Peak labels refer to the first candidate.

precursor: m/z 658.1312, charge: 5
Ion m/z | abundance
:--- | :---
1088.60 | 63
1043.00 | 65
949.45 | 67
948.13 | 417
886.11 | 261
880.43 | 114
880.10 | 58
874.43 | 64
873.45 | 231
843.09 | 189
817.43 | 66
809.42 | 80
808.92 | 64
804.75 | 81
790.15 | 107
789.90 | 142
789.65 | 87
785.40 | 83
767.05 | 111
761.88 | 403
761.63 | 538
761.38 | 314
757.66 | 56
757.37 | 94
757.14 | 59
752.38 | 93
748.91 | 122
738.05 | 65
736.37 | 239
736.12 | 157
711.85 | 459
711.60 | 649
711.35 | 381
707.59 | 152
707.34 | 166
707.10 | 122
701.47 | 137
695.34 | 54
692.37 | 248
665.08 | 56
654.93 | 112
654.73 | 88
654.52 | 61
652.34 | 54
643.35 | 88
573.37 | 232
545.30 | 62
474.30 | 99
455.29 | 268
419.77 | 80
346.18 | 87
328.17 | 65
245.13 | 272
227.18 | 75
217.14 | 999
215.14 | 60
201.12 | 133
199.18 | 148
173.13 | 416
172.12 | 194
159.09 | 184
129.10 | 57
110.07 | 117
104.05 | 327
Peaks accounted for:
y4 474.30
y5 573.37
y6 701.47
y7 2+ 419.77
y8 2+ 455.29
y12 2+ 692.37
y13 2+ 748.91
y14 2+ 817.43
y14 3+ 545.30
y18 3+ 695.34
y19 3+ 738.05
y20 3+ 767.05
y21 3+ 804.75
y22 3+ 843.09
y23 3+ 886.11
y24 3+ 948.13
b2 245.13
b3 346.18
y14-NH3 2+ 808.92
b3-H2O 328.17
a2 217.14
p-H2O 5+ 654.52
p-NH3 5+ 654.73
internal-TV-CO 173.13
internal-TV 201.12
internal-LT 215.14
immonium M 104.05
immonium H 110.07
immonium W 159.09
p-NH3 5+ isotope 654.93
y14-NH3 2+ isotope 809.42
Best match: MLTVWEDLSKDGYDHLTEEDAHKVLSVR, probability 99%
PTMs: none; Theoretical neutral mass: 3285.5976 Da; Bonds covered: 17 of 27; Protein match: YfbU family protein (DVU_0227, Q72FI6); Organism: Nitratidesulfovibrio vulgaris; Measured neutral mass: 3285.620 Da; Stretches of unproven order: M1-L2, D11-D14, T17-D20, L25-R28

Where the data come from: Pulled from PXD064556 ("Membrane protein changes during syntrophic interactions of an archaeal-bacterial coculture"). The study covers Nitratidesulfovibrio vulgaris str. Hildenborough and Methanococcus maripaludis S2. Sample details: material: whole cells; medium: CCMA medium, anaerobic, 37 °C; time: stationary phase. Digest: trypsin. Instrument and fragmentation method: Orbitrap Exploris 480, HCD.